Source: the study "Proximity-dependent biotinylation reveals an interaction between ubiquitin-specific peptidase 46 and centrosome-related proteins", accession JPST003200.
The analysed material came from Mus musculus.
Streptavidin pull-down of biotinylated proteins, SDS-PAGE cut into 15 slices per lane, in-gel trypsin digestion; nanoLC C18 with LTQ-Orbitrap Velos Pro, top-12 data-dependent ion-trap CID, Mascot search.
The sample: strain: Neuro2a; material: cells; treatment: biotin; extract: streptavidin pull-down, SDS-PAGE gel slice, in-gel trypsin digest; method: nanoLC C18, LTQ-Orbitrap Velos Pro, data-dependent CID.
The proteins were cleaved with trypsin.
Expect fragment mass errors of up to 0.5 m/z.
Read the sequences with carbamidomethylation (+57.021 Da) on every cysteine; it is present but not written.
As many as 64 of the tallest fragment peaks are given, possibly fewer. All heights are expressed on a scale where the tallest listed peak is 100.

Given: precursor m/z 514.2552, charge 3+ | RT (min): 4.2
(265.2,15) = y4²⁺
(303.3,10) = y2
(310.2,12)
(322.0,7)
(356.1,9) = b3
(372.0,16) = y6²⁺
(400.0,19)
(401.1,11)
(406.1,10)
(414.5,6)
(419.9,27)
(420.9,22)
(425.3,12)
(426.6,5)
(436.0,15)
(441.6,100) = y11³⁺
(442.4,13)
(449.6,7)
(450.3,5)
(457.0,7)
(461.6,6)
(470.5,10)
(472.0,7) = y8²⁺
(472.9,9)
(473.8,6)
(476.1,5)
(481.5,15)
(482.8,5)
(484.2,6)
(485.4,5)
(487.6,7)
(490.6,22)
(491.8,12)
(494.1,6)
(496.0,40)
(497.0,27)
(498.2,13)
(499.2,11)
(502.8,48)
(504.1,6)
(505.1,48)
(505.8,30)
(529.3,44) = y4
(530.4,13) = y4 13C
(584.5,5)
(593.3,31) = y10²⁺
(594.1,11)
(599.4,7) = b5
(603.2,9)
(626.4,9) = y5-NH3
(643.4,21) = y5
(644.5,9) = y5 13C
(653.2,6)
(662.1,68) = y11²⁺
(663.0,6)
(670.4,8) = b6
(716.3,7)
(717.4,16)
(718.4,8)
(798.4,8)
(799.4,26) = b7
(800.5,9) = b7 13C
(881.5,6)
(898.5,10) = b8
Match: AFHNEAQ[Deamidated]VNPERK, fairly high
Modifications: deamidation on Q7; Chemical formula: C66H101N21O22; Calculated monoisotopic mass: 1539.7430 Da; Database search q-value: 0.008; Taxon: Mus musculus; Observed mass: 1539.744 Da; Residues the ladder does not order: A1-F2, N4-E5, P10-E11, R12-K13